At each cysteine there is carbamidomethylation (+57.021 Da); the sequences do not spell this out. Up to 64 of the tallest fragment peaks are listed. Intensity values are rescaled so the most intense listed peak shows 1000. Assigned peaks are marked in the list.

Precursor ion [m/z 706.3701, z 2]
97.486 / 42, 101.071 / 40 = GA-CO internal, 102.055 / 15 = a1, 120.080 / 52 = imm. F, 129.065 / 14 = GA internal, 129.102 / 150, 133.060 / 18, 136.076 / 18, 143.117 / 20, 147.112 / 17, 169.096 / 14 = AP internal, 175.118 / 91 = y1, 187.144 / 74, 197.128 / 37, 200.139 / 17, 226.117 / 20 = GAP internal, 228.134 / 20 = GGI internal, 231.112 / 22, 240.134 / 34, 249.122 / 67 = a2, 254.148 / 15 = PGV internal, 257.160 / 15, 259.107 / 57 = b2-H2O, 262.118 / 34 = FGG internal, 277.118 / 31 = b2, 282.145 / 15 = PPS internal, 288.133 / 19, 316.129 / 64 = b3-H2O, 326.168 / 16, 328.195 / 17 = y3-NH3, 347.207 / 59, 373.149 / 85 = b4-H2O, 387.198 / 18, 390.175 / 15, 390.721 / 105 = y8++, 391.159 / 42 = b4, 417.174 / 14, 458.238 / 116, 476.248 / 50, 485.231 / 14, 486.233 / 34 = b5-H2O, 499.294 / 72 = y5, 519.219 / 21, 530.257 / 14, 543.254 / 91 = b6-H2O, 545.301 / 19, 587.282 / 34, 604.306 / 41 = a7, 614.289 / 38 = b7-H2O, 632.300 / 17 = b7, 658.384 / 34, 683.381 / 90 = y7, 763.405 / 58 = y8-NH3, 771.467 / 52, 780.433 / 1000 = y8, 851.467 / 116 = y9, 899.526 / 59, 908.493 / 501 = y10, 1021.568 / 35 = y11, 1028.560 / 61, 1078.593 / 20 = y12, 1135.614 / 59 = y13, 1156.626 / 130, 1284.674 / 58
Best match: EFGGIGAPPSPGVAR (prob. 99%)
PTMs: none
Chemical formula: C63H98N18O19
Share of listed intensity explained: 70%
Bonds covered: 9 of 14
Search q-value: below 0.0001
Observed mass: 1410.726 Da
Residues the ladder does not order: E1-F2, P9-S10, P11-A14

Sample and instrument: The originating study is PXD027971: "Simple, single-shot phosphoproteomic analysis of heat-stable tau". Species in the dataset: Macaca mulatta and Rattus norvegicus. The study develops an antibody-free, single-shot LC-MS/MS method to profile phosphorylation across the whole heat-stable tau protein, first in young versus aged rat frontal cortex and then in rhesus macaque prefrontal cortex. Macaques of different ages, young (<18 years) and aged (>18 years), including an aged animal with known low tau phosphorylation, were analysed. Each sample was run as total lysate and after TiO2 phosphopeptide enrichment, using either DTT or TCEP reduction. Sample conditions: material: dorsolateral prefrontal cortex; time: 19.5 years of age; age group: aged, low tau phosphorylation; extract: heat-stable fraction, total lysate (unenriched). The peptides come from proteins digested with trypsin. Acquisition instrument: Q Exactive.